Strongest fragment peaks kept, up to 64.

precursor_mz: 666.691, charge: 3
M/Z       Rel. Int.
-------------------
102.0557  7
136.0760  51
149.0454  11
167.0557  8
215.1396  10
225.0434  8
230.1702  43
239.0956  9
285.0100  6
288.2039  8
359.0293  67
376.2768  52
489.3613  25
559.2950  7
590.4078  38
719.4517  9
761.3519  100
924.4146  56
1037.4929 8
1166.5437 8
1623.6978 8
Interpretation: [+229.1629]-EEASDYLELETIK[+229.1629]
Certainty: secure, 99%
Modified residues: a TMT 6/10/11-plex tag on the N-terminus and a TMT 6/10/11-plex tag on K13 | Theoretical neutral mass: 1997.0610 Da | Share of listed intensity explained: 77% | Cleavages seen: 9 of 12 | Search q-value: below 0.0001 | Order taken from the database: E1-A3, S4-D5
Peak labels:
102.0557 imm. E
136.0760 imm. Y
215.1396 internal TI
230.1702 whole tag
376.2768 y(1)
489.3613 y(2)
559.2950 b(3)
590.4078 y(3)
719.4517 y(4)
761.3519 b(5)
924.4146 b(6)
1037.4929 b(7)
1166.5437 b(8)

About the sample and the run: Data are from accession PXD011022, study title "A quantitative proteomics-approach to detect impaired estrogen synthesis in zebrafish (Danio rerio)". The sample originates from Danio rerio. The sample: material: testis; time: 21 days exposure. The digestion used trypsin. Spectra were acquired on Q Exactive.